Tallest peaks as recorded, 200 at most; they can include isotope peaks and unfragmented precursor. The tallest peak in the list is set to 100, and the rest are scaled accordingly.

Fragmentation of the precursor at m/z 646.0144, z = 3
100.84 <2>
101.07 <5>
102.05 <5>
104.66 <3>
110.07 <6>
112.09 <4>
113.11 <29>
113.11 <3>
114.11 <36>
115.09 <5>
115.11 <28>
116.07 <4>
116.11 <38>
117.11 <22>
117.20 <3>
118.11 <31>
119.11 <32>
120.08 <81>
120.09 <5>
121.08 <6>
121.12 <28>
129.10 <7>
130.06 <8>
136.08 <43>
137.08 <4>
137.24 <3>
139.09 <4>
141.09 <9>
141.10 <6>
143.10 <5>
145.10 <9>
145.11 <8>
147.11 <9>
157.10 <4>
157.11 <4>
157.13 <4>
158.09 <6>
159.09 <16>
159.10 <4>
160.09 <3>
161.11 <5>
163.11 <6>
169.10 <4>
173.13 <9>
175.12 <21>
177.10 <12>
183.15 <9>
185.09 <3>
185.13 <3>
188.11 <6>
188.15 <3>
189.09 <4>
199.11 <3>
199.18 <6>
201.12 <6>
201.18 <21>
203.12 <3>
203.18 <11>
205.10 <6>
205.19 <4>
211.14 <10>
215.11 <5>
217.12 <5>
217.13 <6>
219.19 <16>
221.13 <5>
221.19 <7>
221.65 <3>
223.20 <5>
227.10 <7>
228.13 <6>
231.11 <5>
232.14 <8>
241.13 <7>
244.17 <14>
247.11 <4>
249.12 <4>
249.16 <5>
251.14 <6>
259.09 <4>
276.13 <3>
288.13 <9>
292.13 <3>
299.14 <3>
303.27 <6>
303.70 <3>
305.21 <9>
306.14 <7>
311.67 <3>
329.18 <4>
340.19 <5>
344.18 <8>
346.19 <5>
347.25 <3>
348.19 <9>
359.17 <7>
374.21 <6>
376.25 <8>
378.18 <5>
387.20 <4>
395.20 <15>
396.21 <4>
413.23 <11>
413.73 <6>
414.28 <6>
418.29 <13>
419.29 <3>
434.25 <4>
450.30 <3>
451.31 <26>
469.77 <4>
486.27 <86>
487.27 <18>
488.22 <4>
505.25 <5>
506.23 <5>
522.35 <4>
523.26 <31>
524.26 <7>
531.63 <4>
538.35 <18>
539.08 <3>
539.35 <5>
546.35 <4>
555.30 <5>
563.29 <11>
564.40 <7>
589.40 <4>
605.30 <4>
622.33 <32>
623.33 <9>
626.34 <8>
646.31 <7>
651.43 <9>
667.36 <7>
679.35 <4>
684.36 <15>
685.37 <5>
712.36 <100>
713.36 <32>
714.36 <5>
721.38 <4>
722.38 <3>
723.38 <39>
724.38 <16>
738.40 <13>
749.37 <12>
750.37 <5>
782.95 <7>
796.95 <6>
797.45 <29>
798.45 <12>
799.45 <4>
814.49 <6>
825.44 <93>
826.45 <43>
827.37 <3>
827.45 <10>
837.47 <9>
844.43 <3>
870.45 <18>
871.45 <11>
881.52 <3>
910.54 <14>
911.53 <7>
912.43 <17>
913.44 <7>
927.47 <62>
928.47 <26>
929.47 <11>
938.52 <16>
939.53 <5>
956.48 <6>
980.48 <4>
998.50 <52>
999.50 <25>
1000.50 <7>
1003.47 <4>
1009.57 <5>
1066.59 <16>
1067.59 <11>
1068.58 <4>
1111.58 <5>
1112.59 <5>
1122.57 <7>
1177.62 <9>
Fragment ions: y1 +R (175.12), y2 +G (232.14), y3 +Y (395.20), y4 +Q (523.26), y5 +V (622.33), y5^2+ (311.67), y6 +T (723.38), y7 +F (870.45), y8 +G (927.47), y9 +A (998.50), y10 +I (1111.58), b4 (486.27), b6 +PE (712.36), b7 +L (825.44), b7^2+ (413.23), b8 +I (938.52), b8^2+ (469.77), b9 +A (1009.57), b10 +G (1066.59), y1-H2O (157.11), y1-NH3 (158.09), y2-NH3 (215.11), y3-NH3 (378.18), y4-H2O (505.25), y4-NH3 (506.23), y5-NH3 (605.30), y9-H2O (980.48), b2-NH3 (241.13), a6 (684.36), a7 (797.45), internal-IA-CO (157.13), internal-TV-CO (173.13), internal-GF-CO (177.10), internal-IA (185.13), internal-PE-CO (199.11), internal-TV (201.12), internal-GF (205.10), internal-FT-CO (221.13), internal-PE (227.10), internal-VQ (228.13), internal-FT-H2O (231.11), internal-FT (249.12), internal-AGF (276.13), internal-GFT-H2O (288.13), internal-QY (292.13), internal-GFT (306.14), internal-TVQ (329.18), internal-PEL (340.19), Imm-Q (101.07), Imm-E (102.05), Imm-R-NH3 (112.09), Imm-Y (136.08), tag reporter (113.11), tag reporter (113.11), tag reporter (114.11), tag reporter (115.11), tag reporter (116.11), tag reporter (117.11), tag reporter (118.11), tag reporter (119.11), tag reporter (121.12), Imm-Y 13C (137.08), y3 13C (396.21), b7^2+ 13C (413.73), b4 13C (487.27), y4 13C (524.26), y5 13C (623.33), a6 13C (685.37), b6 13C (713.36), b6 13C2 (714.36), y6 13C (724.38), a7 13C (798.45), a7 13C2 (799.45), b7 13C (826.45), b7 13C2 (827.45), y7 13C (871.45), y8 13C (928.47), y8 13C2 (929.47), b8 13C (939.53), y9 13C (999.50), y9 13C2 (1000.50), b10 13C (1067.59), b10 13C2 (1068.58), y10 13C (1112.59)
Likeliest peptide: TRLDPELIAGFTVQYGR
Estimated probability: 99%
Elemental formula: C87H138N24O26
Bonds covered: 12 of 16
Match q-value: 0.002

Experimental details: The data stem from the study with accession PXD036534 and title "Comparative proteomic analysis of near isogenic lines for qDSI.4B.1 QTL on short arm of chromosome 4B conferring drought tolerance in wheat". Sample origin: Triticum aestivum. Sample details: strain: near-isogenic line pair qDSI.4B.1-8; material: flag leaf; time: 7 days after anthesis; fraction: 8. Peptides were generated by digestion with trypsin. The spectra were recorded on Q Exactive HF.